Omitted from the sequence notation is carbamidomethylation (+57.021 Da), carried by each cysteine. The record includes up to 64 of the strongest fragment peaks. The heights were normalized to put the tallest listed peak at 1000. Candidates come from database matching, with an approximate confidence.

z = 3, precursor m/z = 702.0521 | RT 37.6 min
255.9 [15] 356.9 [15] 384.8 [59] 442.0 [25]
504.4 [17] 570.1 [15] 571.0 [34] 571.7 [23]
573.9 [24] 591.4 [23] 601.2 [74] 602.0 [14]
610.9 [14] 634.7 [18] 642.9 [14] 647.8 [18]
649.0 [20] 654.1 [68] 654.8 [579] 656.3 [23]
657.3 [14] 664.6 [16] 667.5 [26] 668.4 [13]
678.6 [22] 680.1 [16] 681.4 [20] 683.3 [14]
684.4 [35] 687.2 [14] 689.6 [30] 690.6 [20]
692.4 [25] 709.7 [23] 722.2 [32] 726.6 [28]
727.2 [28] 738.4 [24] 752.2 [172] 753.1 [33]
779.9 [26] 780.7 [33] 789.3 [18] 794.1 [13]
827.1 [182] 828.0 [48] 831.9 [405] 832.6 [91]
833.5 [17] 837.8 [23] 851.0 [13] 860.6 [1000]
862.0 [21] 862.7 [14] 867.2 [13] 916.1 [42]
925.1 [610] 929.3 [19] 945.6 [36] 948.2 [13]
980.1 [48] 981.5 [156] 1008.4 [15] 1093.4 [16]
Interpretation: AALEGPITEELPASVLQTHK
Certainty: 90%
Could also be: nothing close
Modifications: none | Molecular formula: C93H154N24O31 | Calculated mass: 2103.1212 Da | Mass error: +6.3 ppm | Backbone bonds with an ion: 5 of 19 | Organism: Trichococcus patagoniensis
Assigned peaks:
  980.1 y9
  726.6 y13++
  831.9 y15++ +PI
  925.1 y17++ +EG
  981.5 y18++ +L
  654.8 y18+++
  860.6 y16++ or b17++

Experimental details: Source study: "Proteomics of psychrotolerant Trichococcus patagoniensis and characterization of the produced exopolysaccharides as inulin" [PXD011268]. The sample under study is from Trichococcus patagoniensis. Digestion of the proteins employed trypsin. These are CID spectra acquired on LTQ Orbitrap. Fragment tolerance: 0.5 m/z.